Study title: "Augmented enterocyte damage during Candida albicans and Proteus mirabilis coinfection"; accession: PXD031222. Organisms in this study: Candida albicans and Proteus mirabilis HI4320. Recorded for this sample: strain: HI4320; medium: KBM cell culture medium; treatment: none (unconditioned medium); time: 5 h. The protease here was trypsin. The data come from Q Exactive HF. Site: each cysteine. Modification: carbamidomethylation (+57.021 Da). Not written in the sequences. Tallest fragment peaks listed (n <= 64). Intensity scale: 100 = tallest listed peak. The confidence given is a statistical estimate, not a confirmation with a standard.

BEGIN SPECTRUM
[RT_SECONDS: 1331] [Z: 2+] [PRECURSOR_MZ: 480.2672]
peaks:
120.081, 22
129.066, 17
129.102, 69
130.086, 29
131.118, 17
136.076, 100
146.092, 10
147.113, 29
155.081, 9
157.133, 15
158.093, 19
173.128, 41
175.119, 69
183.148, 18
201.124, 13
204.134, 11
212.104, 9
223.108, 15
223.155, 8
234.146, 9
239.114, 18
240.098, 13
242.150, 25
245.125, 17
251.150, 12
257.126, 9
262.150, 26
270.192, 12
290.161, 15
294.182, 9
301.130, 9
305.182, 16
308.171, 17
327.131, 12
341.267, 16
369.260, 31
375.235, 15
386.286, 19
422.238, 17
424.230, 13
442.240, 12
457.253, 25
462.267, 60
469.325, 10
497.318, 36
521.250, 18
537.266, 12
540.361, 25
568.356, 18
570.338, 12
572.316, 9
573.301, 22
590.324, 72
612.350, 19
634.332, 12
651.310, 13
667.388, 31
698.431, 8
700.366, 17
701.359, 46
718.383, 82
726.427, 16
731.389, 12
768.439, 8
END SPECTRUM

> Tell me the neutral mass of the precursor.
The calculation (m/z − 1.00728) × 2 returns 958.520 Da.

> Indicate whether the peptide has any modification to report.
None.

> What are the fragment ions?
175.119 is y1 +R | 262.150 is y2 +S | 375.235 is y3 +L | 462.267 is y4 +S | 590.324 is y5 +Q | 718.383 is y6 +Q | 129.066 is b2 +GA | 242.150 is b3 +I | 158.093 is y1-NH3 | 245.125 is y2-NH3 | 572.316 is y5-H2O | 573.301 is y5-NH3 | 701.359 is y6-NH3

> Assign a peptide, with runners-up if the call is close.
{"GAIQQSLSR": 0.99}
Probable co-eluting peptide: RIVQATGVGLHTGK/3 at m/z 479.62, with 147.113 is y1 | 204.134 is y2 | 270.192 is b2 | 305.182 is y3 | 369.260 is b3 | 442.240 is y4 | 497.318 is b4 | 568.356 is b5 | 612.350 is y6 | 726.427 is b7 | 768.439 is y8